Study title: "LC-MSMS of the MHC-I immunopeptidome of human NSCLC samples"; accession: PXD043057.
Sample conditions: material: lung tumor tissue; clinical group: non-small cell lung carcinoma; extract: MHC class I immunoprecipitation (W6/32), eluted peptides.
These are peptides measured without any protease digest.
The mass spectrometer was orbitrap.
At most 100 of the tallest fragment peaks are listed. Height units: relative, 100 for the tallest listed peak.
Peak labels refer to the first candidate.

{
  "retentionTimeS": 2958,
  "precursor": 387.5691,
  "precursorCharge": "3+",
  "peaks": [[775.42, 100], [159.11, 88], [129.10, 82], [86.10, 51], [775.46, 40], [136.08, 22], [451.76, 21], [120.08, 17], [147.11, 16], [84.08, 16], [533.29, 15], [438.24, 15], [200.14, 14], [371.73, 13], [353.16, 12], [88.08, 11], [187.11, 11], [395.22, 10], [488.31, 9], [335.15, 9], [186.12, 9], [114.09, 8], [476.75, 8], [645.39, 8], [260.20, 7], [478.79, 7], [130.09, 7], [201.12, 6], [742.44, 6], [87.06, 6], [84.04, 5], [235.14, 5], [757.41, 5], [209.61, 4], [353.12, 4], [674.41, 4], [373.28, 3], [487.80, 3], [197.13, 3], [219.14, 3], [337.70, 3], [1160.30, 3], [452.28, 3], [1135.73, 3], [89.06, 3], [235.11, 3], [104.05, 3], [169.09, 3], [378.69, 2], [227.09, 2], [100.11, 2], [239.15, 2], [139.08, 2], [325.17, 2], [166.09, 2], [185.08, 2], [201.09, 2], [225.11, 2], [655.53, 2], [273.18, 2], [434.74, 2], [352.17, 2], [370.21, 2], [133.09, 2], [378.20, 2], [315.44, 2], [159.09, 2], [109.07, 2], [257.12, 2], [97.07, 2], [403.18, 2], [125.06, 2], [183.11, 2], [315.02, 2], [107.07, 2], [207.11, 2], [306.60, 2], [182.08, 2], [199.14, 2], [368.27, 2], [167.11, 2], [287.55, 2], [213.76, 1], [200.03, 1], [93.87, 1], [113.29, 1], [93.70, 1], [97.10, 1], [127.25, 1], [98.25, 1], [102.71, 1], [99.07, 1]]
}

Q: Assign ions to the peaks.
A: immonium K-NH3 (84.08), immonium L/I (86.10), y1-H2O (129.10), y1-NH3 (130.09), y1 (147.11), a2 (159.11), b2 (187.11), b5-H2O 2+ (235.14), y2 (260.20), y3 (373.28), int TSVD (403.18), y8 2+ (452.28), y9-H2O 2+ (478.79), y9 2+ (487.80), y4 (488.31), y6 (674.41), y7 (775.46)

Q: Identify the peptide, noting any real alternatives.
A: SVAKTSVDILK
Probability: 99%

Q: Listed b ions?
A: b2.

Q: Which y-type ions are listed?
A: y1, y2, y3, y4, y6, y7, y8 and y9.